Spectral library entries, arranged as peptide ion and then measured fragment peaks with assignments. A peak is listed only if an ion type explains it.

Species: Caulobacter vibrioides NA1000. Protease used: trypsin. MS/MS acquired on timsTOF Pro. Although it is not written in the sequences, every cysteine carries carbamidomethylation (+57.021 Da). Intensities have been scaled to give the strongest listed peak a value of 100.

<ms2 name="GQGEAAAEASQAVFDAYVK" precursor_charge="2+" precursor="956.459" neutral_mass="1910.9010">
<mz>355.126 372.150 426.160 443.191 480.283 496.214 497.200 514.221 557.265 568.240 585.263 595.310 696.290 714.301 742.383 785.345 841.443 912.480 947.447 1040.544 1071.469 1127.573 1198.607 1911.912</mz>
<int>4 5 4 4 5 7 5 13 4 7 12 4 7 7 8 11 4 7 4 6 6 11 8 100</int>
<assignment>"b_4-NH3" "b_4" "b_5-NH3" "b_5" "y_4" "b_6-H2O" "b_6-NH3" "b_6" "a_7" "b_7-NH3" "b_7" "y_5" "b_8-H2O" "b_8" "y_6" "b_9" "y_7" "y_8" "prec-H2O²⁺" "y_9" "b_12" "y_10" "y_11" "prec"</assignment>
</ms2>
Chance of being right: 98%

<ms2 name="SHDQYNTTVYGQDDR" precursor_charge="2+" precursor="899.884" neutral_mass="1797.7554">
<mz>225.094 340.118 468.180 631.249 745.290 753.305 846.331 947.373 1029.422 1168.502 1331.609</mz>
<int>40 31 93 68 79 100 39 27 54 30 29</int>
<assignment>"b_2" "b_3" "b_4" "b_5" "b_6" "y_6" "b_7" "b_8" "b_9-NH3" "y_10" "y_11"</assignment>
</ms2>
Chance of being right: 99%

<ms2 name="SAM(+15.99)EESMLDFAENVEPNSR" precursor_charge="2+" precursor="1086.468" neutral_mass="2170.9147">
<mz>306.111 376.192 417.148 435.153 456.218 473.247 536.204 564.197 602.292 633.220 651.230 701.353 764.255 782.276 815.404 895.355 1015.464 1162.553 1277.601 1390.670 2171.931</mz>
<int>4 8 6 8 5 94 8 14 57 11 15 13 14 20 16 27 19 6 6 6 100</int>
<assignment>"b_3" "y_3" "b_4-H2O" "b_4" "y_4-NH3" "y_4" "a_5" "b_5" "y_5" "b_6-H2O" "b_6" "y_6" "b_7-H2O" "b_7" "y_7" "b_8" "y_9" "y_10" "y_11" "y_12" "prec"</assignment>
</ms2>
Chance of being right: 99%

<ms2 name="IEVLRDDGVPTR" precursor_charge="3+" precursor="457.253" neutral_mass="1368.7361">
<mz>243.137 356.194 373.217 498.304 514.780 529.307 555.308 619.829 741.359 759.361 841.439 898.431 898.466 1127.618 1256.664</mz>
<int>3 6 7 6 11 40 4 12 4 4 3 6 14 100 96</int>
<assignment>"b_2" "y_3-NH3" "y_3" "internal-EVLR" "y_9²⁺" "y_5" "y_10-H2O²⁺" "y_11-H2O²⁺" "y_7-H2O" "y_7" "b_7" "y_8-NH3" "b_8" "y_10" "y_11"</assignment>
</ms2>
Chance of being right: 99%

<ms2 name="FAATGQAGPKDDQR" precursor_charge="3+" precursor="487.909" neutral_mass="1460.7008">
<mz>303.176 358.172 418.199 613.781 622.311 758.383 815.400 886.438 1071.516 1314.635</mz>
<int>100 20 12 10 55 29 43 25 88 54</int>
<assignment>"y_2" "internal-ATGQ" "y_3" "y_12-NH3²⁺" "y_12²⁺" "y_6" "y_7" "y_8" "y_10" "y_13"</assignment>
</ms2>
Chance of being right: 99%